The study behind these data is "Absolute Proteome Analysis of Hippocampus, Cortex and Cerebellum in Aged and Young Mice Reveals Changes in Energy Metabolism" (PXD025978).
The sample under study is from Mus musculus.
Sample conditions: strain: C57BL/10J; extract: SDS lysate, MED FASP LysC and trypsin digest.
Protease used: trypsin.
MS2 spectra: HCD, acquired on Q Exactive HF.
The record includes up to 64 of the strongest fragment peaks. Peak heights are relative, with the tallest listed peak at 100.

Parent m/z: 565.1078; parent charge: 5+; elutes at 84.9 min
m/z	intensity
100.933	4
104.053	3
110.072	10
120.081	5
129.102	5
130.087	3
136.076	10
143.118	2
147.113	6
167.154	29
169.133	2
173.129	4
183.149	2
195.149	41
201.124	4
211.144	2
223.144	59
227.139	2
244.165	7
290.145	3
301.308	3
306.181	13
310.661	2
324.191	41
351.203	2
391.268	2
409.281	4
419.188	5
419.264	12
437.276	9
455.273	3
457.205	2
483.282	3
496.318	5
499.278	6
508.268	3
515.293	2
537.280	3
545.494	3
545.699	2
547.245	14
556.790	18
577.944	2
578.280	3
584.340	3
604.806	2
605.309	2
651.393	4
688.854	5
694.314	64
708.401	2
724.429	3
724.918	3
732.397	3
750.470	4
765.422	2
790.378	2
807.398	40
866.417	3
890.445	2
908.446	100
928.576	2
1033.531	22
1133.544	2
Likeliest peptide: VPGSIQHVYGAQHPPFDPLLHGTLLK (uncertain)
Neutral mass: 2820.503 Da
Matched peaks:
100.933	4	unknown
104.053	3	unknown
110.072	10	Imm-H
120.081	5	Imm-F
129.102	5	y1-H2O
130.087	3	y1-NH3
136.076	10	Imm-Y
143.118	2	unknown
147.113	6	y1
167.154	29	unknown
169.133	2	a2
173.129	4	unknown
183.149	2	unknown
195.149	41	unknown
201.124	4	unknown
211.144	2	unknown
223.144	59	unknown
227.139	2	unknown
244.165	7	unknown
290.145	3	unknown
301.308	3	unknown
306.181	13	unknown
310.661	2	unknown
324.191	41	unknown
351.203	2	unknown
391.268	2	unknown
409.281	4	unknown
419.188	5	unknown
419.264	12	unknown
437.276	9	unknown
455.273	3	unknown
457.205	2	unknown
483.282	3	y13^3
496.318	5	y9^2
499.278	6	unknown
508.268	3	unknown
515.293	2	unknown
537.280	3	unknown
545.494	3	unknown
545.699	2	unknown
547.245	14	unknown
556.790	18	unknown
577.944	2	unknown
578.280	3	unknown
584.340	3	unknown
604.806	2	unknown
605.309	2	unknown
651.393	4	y6-NH3
688.854	5	unknown
694.314	64	unknown
708.401	2	unknown
724.429	3	y13^2
724.918	3	unknown
732.397	3	unknown
750.470	4	unknown
765.422	2	unknown
790.378	2	unknown
807.398	40	unknown
866.417	3	unknown
890.445	2	unknown
908.446	100	unknown
928.576	2	unknown
1033.531	22	unknown
1133.544	2	unknown